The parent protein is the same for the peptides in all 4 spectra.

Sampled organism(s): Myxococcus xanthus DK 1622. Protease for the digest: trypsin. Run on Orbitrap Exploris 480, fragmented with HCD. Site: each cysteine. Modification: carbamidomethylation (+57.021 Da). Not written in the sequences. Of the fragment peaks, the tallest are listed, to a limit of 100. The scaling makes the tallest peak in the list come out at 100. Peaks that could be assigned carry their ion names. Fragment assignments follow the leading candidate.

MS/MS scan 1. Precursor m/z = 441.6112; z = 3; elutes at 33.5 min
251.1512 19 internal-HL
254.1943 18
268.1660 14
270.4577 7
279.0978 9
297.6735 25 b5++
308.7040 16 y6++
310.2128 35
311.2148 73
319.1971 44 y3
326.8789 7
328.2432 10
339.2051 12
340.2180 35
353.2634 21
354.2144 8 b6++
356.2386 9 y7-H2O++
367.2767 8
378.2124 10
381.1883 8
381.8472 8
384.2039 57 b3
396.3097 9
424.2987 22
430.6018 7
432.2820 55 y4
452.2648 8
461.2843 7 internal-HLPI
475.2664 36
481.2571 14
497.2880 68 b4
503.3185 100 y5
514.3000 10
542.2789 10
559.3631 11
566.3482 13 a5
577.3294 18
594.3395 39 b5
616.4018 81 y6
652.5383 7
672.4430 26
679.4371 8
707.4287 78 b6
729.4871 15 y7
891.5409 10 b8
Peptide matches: {"FVHLPILALTAK": "99%"}

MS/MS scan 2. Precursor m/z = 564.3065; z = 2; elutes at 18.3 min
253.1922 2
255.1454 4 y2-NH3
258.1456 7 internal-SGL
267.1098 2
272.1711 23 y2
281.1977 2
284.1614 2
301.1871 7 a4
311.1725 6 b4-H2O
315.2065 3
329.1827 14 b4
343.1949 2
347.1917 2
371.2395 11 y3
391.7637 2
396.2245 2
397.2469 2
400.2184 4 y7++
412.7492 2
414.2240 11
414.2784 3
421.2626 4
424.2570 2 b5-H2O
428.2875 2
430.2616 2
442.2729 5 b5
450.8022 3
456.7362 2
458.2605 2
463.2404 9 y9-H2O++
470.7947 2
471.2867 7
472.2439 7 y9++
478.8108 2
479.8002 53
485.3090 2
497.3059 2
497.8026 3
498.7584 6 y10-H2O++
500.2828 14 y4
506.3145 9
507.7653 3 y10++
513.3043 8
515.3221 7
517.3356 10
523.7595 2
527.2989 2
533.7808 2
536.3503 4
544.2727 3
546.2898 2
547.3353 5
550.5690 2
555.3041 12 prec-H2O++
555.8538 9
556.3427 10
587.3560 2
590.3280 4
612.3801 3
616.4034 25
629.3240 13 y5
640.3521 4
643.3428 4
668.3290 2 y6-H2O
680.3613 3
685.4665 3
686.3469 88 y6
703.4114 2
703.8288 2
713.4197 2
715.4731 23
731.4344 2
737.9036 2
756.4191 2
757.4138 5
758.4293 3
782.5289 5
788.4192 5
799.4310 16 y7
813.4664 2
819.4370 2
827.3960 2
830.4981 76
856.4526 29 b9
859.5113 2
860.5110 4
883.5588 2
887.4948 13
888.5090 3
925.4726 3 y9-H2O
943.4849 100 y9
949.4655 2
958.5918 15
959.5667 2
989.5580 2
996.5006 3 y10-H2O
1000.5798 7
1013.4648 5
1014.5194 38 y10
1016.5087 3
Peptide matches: {"IASGLGEEVPR": "99%"}

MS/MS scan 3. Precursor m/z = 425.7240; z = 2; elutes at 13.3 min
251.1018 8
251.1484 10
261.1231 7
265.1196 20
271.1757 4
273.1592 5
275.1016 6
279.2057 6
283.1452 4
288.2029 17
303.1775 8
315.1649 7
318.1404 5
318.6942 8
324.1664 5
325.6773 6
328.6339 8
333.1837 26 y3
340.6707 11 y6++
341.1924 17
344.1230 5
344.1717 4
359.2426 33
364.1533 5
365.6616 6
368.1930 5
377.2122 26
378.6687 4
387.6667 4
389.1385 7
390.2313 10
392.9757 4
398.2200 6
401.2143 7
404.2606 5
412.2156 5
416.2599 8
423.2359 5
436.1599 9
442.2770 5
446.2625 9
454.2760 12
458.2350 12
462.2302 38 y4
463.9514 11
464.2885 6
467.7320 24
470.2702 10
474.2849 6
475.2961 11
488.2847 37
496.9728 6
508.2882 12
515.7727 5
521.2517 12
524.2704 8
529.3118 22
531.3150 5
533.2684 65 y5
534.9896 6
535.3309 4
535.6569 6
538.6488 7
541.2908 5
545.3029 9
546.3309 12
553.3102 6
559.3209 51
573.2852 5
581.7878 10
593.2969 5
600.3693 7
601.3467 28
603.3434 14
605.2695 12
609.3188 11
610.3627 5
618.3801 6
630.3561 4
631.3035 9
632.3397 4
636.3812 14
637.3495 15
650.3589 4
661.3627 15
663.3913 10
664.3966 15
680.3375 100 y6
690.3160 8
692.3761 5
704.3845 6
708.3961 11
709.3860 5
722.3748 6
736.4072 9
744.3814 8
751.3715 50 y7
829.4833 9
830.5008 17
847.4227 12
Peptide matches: {"VAFAESAR": "99%"}

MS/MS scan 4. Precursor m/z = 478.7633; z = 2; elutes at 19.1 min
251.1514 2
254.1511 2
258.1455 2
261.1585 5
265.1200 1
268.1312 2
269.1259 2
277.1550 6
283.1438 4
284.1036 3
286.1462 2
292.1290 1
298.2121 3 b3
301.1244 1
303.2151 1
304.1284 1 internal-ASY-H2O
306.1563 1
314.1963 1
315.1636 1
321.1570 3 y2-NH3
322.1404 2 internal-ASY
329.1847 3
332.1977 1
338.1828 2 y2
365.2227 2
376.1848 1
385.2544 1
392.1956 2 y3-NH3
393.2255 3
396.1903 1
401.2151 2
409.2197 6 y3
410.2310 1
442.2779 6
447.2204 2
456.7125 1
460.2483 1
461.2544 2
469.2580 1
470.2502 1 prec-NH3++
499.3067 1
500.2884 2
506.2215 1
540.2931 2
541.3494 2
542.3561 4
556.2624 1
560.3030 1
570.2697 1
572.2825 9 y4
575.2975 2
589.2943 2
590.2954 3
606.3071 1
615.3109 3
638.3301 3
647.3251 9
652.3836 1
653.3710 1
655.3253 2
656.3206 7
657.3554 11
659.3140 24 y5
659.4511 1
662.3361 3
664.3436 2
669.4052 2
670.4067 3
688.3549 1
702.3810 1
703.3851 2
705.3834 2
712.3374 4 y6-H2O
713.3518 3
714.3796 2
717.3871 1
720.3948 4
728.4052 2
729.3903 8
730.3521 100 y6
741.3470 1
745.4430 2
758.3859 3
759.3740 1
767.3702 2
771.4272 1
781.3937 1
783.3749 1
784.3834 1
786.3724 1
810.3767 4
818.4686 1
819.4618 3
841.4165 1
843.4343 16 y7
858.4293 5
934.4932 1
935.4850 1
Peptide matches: {"LLASYAYR": "99%"}

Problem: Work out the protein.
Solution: histidine kinase (MXAN_0712, Q1DEE3).